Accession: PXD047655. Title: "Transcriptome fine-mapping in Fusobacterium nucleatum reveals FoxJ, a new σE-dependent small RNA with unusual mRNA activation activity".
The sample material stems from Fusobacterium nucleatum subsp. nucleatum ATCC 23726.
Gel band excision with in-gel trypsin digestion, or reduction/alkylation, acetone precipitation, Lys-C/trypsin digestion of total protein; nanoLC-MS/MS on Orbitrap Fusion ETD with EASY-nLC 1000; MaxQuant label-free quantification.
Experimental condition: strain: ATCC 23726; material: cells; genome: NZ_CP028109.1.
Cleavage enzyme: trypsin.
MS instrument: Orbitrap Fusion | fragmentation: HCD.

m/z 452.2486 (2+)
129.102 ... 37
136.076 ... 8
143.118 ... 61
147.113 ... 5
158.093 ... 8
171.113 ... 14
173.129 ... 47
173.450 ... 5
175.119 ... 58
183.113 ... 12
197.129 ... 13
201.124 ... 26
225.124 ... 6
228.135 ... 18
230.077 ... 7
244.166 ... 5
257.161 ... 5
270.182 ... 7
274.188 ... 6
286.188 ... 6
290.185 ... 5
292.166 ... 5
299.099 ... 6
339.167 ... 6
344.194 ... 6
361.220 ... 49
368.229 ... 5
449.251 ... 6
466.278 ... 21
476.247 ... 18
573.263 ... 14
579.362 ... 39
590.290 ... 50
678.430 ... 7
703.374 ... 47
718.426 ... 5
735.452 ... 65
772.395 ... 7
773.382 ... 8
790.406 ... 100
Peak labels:
y1-NH3: 158.09
a2: 173.13
y1: 175.12
b2-H2O: 183.11
b2: 201.12
int(LN): 228.14
int(ND): 230.08
y2-NH3: 257.16
y2: 274.19
y3-NH3: 344.19
y3: 361.22
y4: 476.25
y5-NH3: 573.26
y5: 590.29
y6: 703.37
y7-H2O: 772.40
y7-NH3: 773.38
y7: 790.41
Candidates, best first:
1) ISLNDSVR, probability 0.99
Precursor error: +0.6 ppm; Bond coverage: 7 of 7; Species: Fusobacterium nucleatum; Neutral mass: 902.483 Da; Residues the ladder does not order: none